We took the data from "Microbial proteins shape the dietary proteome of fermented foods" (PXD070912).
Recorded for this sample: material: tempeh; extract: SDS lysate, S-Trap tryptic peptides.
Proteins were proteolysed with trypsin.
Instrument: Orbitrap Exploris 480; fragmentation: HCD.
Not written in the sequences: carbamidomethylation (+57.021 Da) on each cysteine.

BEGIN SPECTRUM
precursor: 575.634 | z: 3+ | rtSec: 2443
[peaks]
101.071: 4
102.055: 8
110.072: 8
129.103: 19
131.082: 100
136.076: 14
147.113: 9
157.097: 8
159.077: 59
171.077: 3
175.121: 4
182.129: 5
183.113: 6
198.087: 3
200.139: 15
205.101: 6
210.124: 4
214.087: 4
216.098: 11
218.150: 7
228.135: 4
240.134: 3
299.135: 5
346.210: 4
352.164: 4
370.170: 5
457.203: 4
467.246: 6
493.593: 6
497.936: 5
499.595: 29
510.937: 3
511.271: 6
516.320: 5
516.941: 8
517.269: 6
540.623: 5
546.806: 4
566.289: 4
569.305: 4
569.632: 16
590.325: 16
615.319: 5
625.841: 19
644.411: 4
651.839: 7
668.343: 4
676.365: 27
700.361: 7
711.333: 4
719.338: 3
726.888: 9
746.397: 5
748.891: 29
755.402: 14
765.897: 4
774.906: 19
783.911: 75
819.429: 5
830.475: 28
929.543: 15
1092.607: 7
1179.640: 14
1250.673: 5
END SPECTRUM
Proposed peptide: SAGGTTASYVGEKAVQAK (confidence 0.99)
PTMs: none
Theoretical neutral mass: 1723.8741 Da
Explained intensity: 73%
Residues whose order the peaks leave open: G11-E12, A14-V15
Assignments:
- 147.113: y1
- 218.150: y2
- 346.210: y3
- 516.320: y5
- 644.411: y6
- 830.475: y8
- 929.543: y9
- 1092.607: y10
- 546.806: y10++
- 1179.640: y11
- 590.325: y11++
- 1250.673: y12
- 625.841: y12++
- 676.365: y13++
- 726.888: y14++
- 755.402: y15++
- 783.911: y16++
- 819.429: y17++
- 159.077: b2
- 216.098: b3
- 129.103: y1-H2O
- 200.139: y2-H2O
- 746.397: y15-H2O++
- 774.906: y16-H2O++
- 198.087: b3-H2O
- 457.203: b6-H2O
- 131.082: a2
- 569.632: precursor-H2O+++
- 157.097: int(VG)
- 228.135: int(VQ)
- 101.071: immonium Q
- 102.055: immonium E
- 136.076: immonium Y